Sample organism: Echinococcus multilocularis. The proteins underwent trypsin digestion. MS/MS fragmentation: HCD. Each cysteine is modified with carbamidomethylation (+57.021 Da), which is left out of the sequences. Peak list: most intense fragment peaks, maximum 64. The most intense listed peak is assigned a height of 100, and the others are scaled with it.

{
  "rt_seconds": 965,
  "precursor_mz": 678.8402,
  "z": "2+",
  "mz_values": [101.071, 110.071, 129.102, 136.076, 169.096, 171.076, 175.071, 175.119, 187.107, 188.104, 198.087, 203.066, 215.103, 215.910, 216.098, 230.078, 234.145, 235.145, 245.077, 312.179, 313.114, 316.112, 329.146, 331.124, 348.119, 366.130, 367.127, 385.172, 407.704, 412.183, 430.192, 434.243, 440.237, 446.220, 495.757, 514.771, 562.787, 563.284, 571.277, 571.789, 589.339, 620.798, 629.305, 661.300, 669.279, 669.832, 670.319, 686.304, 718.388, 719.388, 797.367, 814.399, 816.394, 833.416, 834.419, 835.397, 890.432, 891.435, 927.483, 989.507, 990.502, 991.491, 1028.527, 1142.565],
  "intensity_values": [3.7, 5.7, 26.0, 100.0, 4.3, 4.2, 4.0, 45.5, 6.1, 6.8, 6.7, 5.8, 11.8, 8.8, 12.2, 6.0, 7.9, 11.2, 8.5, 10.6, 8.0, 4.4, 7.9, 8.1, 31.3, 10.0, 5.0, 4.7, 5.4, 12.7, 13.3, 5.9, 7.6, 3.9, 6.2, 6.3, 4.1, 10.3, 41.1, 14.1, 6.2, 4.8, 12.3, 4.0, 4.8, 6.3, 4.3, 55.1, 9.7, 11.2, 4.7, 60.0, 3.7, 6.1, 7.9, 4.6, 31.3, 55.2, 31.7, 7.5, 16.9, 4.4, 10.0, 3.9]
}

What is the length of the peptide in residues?
11 residues in total.

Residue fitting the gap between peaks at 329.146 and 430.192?
gap=101.046; residue=threonine (T); residue mass=101.048

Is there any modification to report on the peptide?
The answer is no.

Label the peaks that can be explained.
175.119	y1
312.179	y2
440.237	y3
571.277	y4
686.304	y5
814.399	y6
407.704	y6²⁺
927.483	y7
1028.527	y8
514.771	y8²⁺
1142.565	y9
571.789	y9²⁺
629.305	y10²⁺
215.103	b2
329.146	b3
430.192	b4
669.279	y5-NH3
797.367	y6-NH3
562.787	y9-H2O²⁺
412.183	b4-H2O
187.107	a2
669.832	p-H2O²⁺
670.319	p-NH3²⁺
188.104	int. NT-CO
198.087	int. NT-H2O
216.098	int. NT
230.078	int. DN
313.114	int. DNT-H2O
331.124	int. DNT
101.071	Q immonium
110.071	H immonium

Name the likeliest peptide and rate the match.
{"VDNTLKDMQHR": "confident, 99%"}